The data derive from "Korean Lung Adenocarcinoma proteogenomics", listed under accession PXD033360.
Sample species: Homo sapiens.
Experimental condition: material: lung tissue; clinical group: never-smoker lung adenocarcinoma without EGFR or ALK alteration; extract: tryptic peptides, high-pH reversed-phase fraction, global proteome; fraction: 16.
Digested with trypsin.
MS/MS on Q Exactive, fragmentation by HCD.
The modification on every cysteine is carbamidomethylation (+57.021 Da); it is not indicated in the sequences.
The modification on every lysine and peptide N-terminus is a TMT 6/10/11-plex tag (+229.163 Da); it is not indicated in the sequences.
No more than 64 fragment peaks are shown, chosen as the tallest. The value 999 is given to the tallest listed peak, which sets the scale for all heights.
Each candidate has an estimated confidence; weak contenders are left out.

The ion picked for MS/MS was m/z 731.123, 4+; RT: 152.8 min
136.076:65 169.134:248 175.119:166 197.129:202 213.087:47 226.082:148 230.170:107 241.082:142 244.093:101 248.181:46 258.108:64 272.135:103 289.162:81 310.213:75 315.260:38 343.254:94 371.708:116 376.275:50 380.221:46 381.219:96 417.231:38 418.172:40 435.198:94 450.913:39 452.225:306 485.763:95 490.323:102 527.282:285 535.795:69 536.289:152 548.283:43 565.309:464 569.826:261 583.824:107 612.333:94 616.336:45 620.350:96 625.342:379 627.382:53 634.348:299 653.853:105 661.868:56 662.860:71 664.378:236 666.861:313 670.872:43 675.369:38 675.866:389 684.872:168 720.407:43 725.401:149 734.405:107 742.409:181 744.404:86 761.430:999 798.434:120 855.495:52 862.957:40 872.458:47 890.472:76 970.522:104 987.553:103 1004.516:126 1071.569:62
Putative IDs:
- IFHDLDM[Oxidation]LTTVQEENEPVIYNR (prob. 0.90)
Mods: oxidation on M7 | Formula: C126[13C]4H202N31[15N]O42S | Protein match: Serine beta-lactamase-like protein LACTB, mitochondrial (LACTB, P83111) | Precursor neutral mass: 2920.463 Da | Residues the ladder does not order: M7-E14
Explained peaks:
136.076 65 Imm-Y
169.134 248 PV-CO internal
175.119 166 y(1)
197.129 202 PV internal
213.087 47 ?
226.082 148 EN-H2O internal
230.170 107 cleaved tag
241.082 142 ?
244.093 101 EN internal
248.181 46 ?
258.108 64 QE internal
272.135 103 y(2)-NH3
289.162 81 y(2)
310.213 75 PVI internal
315.260 38 a(1)
343.254 94 b(1)
371.708 116 b(4) 2+
376.275 50 ?
380.221 46 ?
381.219 96 y(6) 2+
417.231 38 ?
418.172 40 ?
435.198 94 y(3)-NH3
450.913 39 ?
452.225 306 y(3)
485.763 95 b(6) 2+
490.323 102 b(2)
527.282 285 ?
535.795 69 ?
536.289 152 ?
548.283 43 y(4)-NH3
565.309 464 y(4)
569.826 261 ?
583.824 107 ?
612.333 94 ?
616.336 45 ?
620.350 96 ?
625.342 379 ?
627.382 53 b(3)
634.348 299 ?
653.853 105 ?
661.868 56 ?
662.860 71 ?
664.378 236 y(5)
666.861 313 ?
670.872 43 ?
675.369 38 ?
675.866 389 ?
684.872 168 ?
720.407 43 ?
725.401 149 ?
734.405 107 ?
742.409 181 b(4)
744.404 86 y(6)-NH3
761.430 999 y(6)
798.434 120 ?
855.495 52 b(5)
862.957 40 ?
872.458 47 y(7)-H2O
890.472 76 y(7)
970.522 104 b(6)
987.553 103 ?
1004.516 126 y(8)
1071.569 62 ?